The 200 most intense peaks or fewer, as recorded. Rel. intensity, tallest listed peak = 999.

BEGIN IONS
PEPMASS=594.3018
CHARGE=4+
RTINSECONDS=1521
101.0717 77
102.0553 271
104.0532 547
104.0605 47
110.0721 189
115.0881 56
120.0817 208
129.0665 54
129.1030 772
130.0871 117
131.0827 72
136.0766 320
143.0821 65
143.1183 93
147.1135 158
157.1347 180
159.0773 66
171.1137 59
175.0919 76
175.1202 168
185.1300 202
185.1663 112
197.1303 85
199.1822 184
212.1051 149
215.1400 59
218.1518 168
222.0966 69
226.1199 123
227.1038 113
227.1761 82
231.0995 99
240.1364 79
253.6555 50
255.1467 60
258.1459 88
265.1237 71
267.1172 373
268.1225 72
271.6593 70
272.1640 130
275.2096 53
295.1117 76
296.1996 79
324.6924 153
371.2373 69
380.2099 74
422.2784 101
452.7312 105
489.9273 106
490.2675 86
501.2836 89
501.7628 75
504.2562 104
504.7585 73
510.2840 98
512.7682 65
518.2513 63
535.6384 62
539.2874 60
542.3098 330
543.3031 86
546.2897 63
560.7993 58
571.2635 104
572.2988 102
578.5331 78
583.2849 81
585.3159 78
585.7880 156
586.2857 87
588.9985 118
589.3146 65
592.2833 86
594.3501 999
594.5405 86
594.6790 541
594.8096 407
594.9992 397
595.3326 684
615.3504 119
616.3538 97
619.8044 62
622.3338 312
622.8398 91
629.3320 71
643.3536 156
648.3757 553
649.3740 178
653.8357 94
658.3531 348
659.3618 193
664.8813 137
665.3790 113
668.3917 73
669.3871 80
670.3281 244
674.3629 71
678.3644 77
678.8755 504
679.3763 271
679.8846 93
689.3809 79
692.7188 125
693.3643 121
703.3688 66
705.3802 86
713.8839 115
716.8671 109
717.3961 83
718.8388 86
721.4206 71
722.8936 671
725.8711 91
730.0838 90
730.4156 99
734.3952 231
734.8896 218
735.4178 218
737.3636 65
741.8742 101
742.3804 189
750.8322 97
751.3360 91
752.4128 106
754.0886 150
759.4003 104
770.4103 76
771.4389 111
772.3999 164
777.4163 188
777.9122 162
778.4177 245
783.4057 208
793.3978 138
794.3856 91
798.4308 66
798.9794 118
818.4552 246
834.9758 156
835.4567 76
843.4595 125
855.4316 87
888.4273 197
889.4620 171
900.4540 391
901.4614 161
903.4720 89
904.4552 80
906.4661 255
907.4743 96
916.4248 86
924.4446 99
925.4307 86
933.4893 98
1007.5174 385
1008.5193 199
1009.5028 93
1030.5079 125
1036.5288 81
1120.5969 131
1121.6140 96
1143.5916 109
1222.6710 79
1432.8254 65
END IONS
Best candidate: MYEKLAGMTGTALTEEPEFKK, 0.99
PTMs: none
Monoisotopic mass: 2373.1596 Da
Precursor mass error: +7.8 ppm
Bonds covered: 13 of 20
Source protein: Protein translocase subunit SecA (secA, A0ABM9R9V2)
Residues: 365-385
Protein's organism: Acididesulfobacillus acetoxydans
Order taken from the database: M1-Y2, E3-L5, A6-G7, T9-T11, P17-E18
Interpreted peaks:
147.1135 → y1
275.2096 → y2
422.2784 → y3
648.3757 → y5
324.6924 → y5^2
777.4163 → y6
906.4661 → y7
1007.5174 → y8
504.2562 → y8^2
1120.5969 → y9
560.7993 → y9^2
725.8711 → y13^2
855.4316 → y16^2
295.1117 → b2
793.3978 → b7
924.4446 → b8
592.2833 → b11^2
129.1030 → y1-18
130.0871 → y1-17
759.4003 → y6-18
380.2099 → y6-18^2
716.8671 → y13-18^2
903.4720 → y17-17^2
583.2849 → b11-18^2
267.1172 → a2
102.0553 → immonium E
104.0532 → immonium M
120.0817 → immonium F
136.0766 → immonium Y
268.1225 → a2 iso1
504.7585 → y8^2 iso1
649.3740 → y5 iso1
907.4743 → y7 iso1
1008.5193 → y8 iso1

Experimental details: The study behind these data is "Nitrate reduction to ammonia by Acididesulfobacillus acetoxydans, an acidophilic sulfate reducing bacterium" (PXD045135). The specimen is from Acididesulfobacillus acetoxydans. Experimental condition: strain: DSM 29876; material: cells; medium: anoxic basal medium with glycerol and yeast extract; time: mid-exponential phase; treatment: nitrate as electron acceptor (20 mM nitrate). Peptides were produced with trypsin as the protease. How were the spectra acquired? On Orbitrap Exploris 480, using HCD.